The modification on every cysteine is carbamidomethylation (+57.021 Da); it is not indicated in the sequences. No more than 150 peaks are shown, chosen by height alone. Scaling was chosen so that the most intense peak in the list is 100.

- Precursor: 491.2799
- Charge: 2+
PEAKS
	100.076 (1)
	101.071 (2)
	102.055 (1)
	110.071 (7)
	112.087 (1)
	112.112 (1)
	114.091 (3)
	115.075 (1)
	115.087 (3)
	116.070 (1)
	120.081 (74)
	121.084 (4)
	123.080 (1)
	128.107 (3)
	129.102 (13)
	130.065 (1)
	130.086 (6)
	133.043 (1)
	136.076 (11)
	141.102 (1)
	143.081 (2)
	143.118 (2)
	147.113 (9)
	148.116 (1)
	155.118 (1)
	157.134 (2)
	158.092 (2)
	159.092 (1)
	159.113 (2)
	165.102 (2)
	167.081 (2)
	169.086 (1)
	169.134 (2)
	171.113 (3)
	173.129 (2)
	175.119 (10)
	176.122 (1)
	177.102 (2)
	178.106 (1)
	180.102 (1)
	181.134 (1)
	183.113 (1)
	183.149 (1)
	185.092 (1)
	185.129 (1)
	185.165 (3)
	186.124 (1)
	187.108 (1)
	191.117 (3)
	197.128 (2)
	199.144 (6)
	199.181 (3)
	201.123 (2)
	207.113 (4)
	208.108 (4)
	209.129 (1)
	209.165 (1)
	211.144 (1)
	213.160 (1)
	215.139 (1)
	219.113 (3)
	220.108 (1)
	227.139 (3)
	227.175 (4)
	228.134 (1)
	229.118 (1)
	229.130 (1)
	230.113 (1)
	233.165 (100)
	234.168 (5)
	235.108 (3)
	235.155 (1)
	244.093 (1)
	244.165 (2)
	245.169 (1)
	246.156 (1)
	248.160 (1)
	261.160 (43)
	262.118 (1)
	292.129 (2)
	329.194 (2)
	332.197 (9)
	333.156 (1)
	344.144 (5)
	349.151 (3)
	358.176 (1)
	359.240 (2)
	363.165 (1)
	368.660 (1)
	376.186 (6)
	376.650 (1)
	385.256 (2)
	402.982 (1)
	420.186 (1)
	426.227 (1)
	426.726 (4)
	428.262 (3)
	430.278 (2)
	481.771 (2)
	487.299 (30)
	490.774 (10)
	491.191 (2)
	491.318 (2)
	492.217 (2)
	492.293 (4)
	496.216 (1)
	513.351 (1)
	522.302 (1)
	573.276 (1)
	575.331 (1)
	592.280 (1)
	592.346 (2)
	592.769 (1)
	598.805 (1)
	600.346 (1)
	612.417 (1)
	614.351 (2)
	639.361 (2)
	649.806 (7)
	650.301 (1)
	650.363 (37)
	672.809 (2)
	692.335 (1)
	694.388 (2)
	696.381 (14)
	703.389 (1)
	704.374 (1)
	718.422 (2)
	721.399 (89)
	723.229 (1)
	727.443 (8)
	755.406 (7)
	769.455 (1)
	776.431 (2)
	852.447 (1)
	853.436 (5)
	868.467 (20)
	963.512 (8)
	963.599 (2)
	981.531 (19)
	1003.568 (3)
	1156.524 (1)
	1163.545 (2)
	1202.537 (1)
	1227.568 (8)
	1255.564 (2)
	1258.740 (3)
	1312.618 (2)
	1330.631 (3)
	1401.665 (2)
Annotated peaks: y1 at 175.12, y2 at 246.16, y3 at 359.24, y4 at 430.28, y5 at 487.30, y6 at 650.36, y7 at 721.40, y8 at 868.47, b2 at 261.16, b3 at 332.20, y1-NH3 at 158.09, y2-NH3 at 229.13, y7-NH3 at 704.37, y8-NH3++ at 426.23, a2 at 233.17, int. AI-CO at 157.13, int. AI at 185.13, int. FA-CO at 191.12, int. AY-CO at 207.11, int. FA at 219.11, int. AY at 235.11, int. AYG at 292.13, int. AYGA at 363.17, R-NH3 immonium at 112.09, F immonium at 120.08, Y immonium at 136.08, F immonium isotope at 121.08, y1 isotope at 176.12, a2 isotope at 234.17
ID: LFAYGAIAR
Probability: 0.99
Modifications: none
Molecular formula: C47H72N12O11
Mass error: +0.9 ppm
Bond coverage: 8 of 8
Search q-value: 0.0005
Residues the ladder does not order: none

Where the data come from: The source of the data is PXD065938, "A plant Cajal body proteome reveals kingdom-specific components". The sample material stems from Nicotiana benthamiana. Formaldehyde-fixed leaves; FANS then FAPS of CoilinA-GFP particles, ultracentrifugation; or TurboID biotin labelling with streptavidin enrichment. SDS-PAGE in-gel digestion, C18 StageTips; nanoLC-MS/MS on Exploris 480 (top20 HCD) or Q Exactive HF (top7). Recorded for this sample: material: leaf nuclear fractions and isolated Cajal bodies; extract: fluorescence-activated sorted nuclei and particles, crosslink reversed; method: label-free, Orbitrap Exploris 480, top20 HCD; pooled peak list. Digestion enzyme: trypsin. Fragment peaks have been charge-reduced to 1+ wherever their charge could be determined.